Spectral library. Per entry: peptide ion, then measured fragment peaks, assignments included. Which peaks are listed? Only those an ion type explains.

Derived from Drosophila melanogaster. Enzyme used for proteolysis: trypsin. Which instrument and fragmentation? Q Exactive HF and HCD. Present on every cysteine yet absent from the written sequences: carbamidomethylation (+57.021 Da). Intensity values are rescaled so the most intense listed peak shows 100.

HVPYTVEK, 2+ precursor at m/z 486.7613
835.46; 1 = y(7)
736.39; 46 = y(6)
718.38; 4 = y(6)-H2O
639.34; 2 = y(5)
590.29; 5 = internal-PYTVE
580.29; 1 = b(5)-H2O
476.27; 9 = y(4)
461.24; 7 = internal-VPYT
375.22; 6 = y(3)
368.70; 1 = y(6)^2+
362.17; 13 = internal-PYT
344.16; 8 = internal-PYT-H2O
330.17; 1 = internal-TVE
276.16; 7 = y(2)
261.12; 7 = internal-PY
258.14; 7 = y(2)-H2O
237.13; 57 = b(2)
233.13; 5 = internal-PY-CO
209.14; 100 = a(2)
201.12; 3 = internal-TV
147.11; 11 = y(1)
130.09; 7 = y(1)-NH3
129.10; 9 = y(1)-H2O
110.07; 40 = imm. H
102.06; 3 = imm. E
84.08; 6 = imm. K-NH3
72.08; 7 = imm. V
70.07; 9 = imm. P
Certainty: almost certain

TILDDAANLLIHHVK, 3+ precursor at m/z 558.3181
1044.63; 4 = y(9)
973.59; 4 = y(8)
859.55; 5 = y(7)
746.47; 12 = y(6)
730.40; 7 = y(13)^2+ isotope
729.91; 7 = y(13)^2+
673.36; 6 = y(12)^2+
633.38; 12 = y(5)
520.30; 13 = y(4)
383.24; 15 = y(3)
344.14; 11 = internal-LDD
302.10; 6 = internal-DDA
246.18; 4 = y(2)
215.14; 20 = b(2)
187.14; 100 = a(2)
147.11; 12 = y(1)
129.10; 5 = y(1)-H2O
Certainty: almost certain

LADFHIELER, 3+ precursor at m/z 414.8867
796.42; 9 = y(6)
659.37; 50 = y(5)
565.29; 7 = y(9)^2+
546.29; 37 = y(4)
472.25; 9 = y(7)^2+
398.72; 21 = y(6)^2+
285.13; 11 = internal-FH
185.13; 5 = b(2)
175.12; 25 = y(1)
157.13; 11 = a(2)
120.08; 67 = imm. F
110.07; 42 = imm. H
86.10; 100 = imm. L/I
Certainty: almost certain

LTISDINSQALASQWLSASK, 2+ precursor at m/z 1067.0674
1491.76; 66 = y(14) isotope
1490.75; 62 = y(14)
1376.70; 34 = y(13)
1161.62; 82 = y(11)
1090.58; 34 = y(10)
977.50; 74 = y(9)
906.46; 100 = y(8)
819.43; 20 = y(7)
691.37; 25 = y(6)
530.28; 23 = b(5)
512.27; 27 = b(5)-H2O
505.30; 25 = y(5)
392.21; 95 = y(4)
316.15; 23 = internal-ISD
310.21; 32 = b(3)-H2O
234.14; 24 = y(2)
215.14; 28 = b(2)
201.12; 19 = internal-IS
197.13; 16 = b(2)-H2O
187.15; 18 = a(2)
Certainty: almost certain

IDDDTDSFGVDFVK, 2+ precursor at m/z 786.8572
1459.62; 60 = y(13)
1344.59; 56 = y(12)
1326.58; 6 = y(12)-H2O
1229.57; 32 = y(11)
1114.54; 61 = y(10)
1013.50; 53 = y(9)
995.48; 7 = y(9)-H2O
898.47; 70 = y(8)
811.44; 53 = y(7)
664.37; 100 = y(6)
607.35; 16 = y(5)
542.21; 7 = b(5)-H2O
508.28; 76 = y(4)
459.17; 25 = b(4)
447.14; 24 = internal-DDDT
419.19; 19 = internal-FGVD
393.25; 53 = y(3)
391.20; 5 = internal-SFGV
362.17; 5 = internal-VDF
346.09; 28 = internal-DDD
344.15; 30 = b(3)
332.11; 18 = internal-DDT
314.10; 10 = internal-DDT-H2O
304.11; 5 = internal-TDS
272.12; 7 = internal-GVD
263.10; 9 = internal-DF
246.18; 29 = y(2)
235.11; 5 = internal-SF
231.06; 29 = internal-DD
229.12; 74 = b(2)
217.08; 8 = internal-DT
203.07; 9 = internal-DS
201.12; 60 = a(2)
199.07; 4 = internal-DT-H2O
185.05; 9 = internal-DS-H2O
147.11; 54 = y(1)
130.09; 27 = y(1)-NH3
129.10; 29 = y(1)-H2O
120.08; 19 = imm. F
Certainty: almost certain

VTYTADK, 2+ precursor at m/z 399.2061
698.34; 1 = y(6)
597.29; 6 = y(5)
434.22; 13 = y(4)
333.18; 11 = y(3)
288.12; 1 = internal-TAD
265.12; 6 = internal-TY
262.14; 11 = y(2)
247.11; 5 = internal-TY-H2O
244.13; 2 = y(2)-H2O
237.12; 8 = internal-TY-CO
201.12; 13 = b(2)
183.11; 10 = b(2)-H2O
173.13; 23 = a(2)
173.09; 2 = internal-TA
147.11; 23 = y(1)
136.08; 30 = imm. Y
130.09; 10 = y(1)-NH3
129.10; 20 = y(1)-H2O
88.04; 6 = imm. D
84.08; 23 = imm. K-NH3
74.06; 6 = imm. T
72.08; 100 = imm. V
Certainty: almost certain